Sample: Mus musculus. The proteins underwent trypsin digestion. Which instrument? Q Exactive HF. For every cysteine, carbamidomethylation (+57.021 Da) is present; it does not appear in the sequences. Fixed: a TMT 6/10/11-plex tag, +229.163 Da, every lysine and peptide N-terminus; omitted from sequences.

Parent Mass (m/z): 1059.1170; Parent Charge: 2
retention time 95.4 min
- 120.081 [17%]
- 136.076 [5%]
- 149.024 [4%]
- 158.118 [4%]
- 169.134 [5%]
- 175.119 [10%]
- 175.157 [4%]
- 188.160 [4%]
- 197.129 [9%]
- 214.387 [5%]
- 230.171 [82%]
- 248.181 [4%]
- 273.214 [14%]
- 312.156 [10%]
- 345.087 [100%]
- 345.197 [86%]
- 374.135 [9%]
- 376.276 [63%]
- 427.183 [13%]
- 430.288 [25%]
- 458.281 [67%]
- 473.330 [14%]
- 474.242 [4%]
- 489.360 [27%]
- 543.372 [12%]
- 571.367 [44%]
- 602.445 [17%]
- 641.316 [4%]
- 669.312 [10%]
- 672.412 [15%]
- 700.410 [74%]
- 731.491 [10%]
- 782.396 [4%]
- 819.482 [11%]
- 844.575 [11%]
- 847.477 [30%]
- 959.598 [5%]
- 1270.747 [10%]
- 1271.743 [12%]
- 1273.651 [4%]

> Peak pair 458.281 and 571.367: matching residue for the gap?
The gap is 113.086, which matches leucine or isoleucine (L/I), residue mass 113.084.

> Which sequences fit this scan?
DLIEFPVDDLELLK (0.99)

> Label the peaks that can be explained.
ion	m/z
b1	345.197
intact tag	230.171
b4	700.410
b2	458.281
y1	376.276
b3	571.367
b5	847.477
y2	489.360
a2	430.288
y3	602.445
immonium F	120.081
a4	672.412
PVDD internal	427.183
y9 iso1	1271.743
a3	543.372
y5	844.575
a5	819.482
y4	731.491
y9	1270.747
PVD internal	312.156
PVDDLE internal	669.312
PV internal	197.129
PV-CO internal	169.134
y6	959.598
b9	1273.651

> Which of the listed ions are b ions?
b1, b2, b3, b4, b5 and b9.